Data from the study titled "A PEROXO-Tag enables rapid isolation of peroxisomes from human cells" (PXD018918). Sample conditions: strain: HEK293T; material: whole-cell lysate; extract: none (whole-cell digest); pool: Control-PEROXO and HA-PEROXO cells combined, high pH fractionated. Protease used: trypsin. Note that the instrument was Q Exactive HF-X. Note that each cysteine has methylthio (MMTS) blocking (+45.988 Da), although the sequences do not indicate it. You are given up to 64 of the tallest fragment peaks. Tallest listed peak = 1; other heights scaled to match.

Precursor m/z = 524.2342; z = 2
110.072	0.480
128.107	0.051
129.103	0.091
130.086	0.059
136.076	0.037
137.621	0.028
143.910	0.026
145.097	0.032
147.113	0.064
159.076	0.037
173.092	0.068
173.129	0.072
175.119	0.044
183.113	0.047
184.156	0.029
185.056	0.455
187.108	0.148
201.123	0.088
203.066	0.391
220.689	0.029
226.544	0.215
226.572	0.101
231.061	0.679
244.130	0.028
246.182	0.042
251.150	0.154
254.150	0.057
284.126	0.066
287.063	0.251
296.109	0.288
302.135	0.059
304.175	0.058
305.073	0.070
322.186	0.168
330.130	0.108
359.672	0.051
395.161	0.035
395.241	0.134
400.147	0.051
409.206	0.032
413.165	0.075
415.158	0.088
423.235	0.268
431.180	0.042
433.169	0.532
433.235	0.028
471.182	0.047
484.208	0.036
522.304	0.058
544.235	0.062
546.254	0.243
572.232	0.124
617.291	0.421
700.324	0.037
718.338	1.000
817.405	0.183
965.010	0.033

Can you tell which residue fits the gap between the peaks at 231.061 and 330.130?
Taking the difference yields 99.069, in agreement with valine (V), residue mass 99.068.

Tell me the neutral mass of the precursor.
The value is 1046.454 Da, the product of (m/z − 1.00728) and 2.

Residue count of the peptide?
Residues: 9.

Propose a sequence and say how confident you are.
DDVTALHCK, 99%

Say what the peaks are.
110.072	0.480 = H immonium
128.107	0.051 = ?
129.103	0.091 = y1-H2O
130.086	0.059 = y1-NH3
136.076	0.037 = ?
137.621	0.028 = ?
143.910	0.026 = ?
145.097	0.032 = internal TA-CO
147.113	0.064 = y1
159.076	0.037 = ?
173.092	0.068 = internal TA
173.129	0.072 = internal VT-CO
175.119	0.044 = ?
183.113	0.047 = internal VT-H2O
184.156	0.029 = ?
185.056	0.455 = ?
187.108	0.148 = ?
201.123	0.088 = internal VT
203.066	0.391 = a2
220.689	0.029 = ?
226.544	0.215 = ?
226.572	0.101 = ?
231.061	0.679 = b2
244.130	0.028 = ?
246.182	0.042 = ?
251.150	0.154 = internal LH
254.150	0.057 = ?
284.126	0.066 = ?
287.063	0.251 = internal HC
296.109	0.288 = y2
302.135	0.059 = a3
304.175	0.058 = ?
305.073	0.070 = ?
322.186	0.168 = internal ALH
330.130	0.108 = b3
359.672	0.051 = y6^2
395.161	0.035 = ?
395.241	0.134 = ?
400.147	0.051 = internal LHC
409.206	0.032 = y7^2
413.165	0.075 = b4-H2O
415.158	0.088 = y3-H2O
423.235	0.268 = internal TALH
431.180	0.042 = b4
433.169	0.532 = y3
433.235	0.028 = ?
471.182	0.047 = internal ALHC
484.208	0.036 = b5-H2O
522.304	0.058 = ?
544.235	0.062 = ?
546.254	0.243 = y4
572.232	0.124 = ?
617.291	0.421 = y5
700.324	0.037 = y6-H2O
718.338	1.000 = y6
817.405	0.183 = y7
965.010	0.033 = ?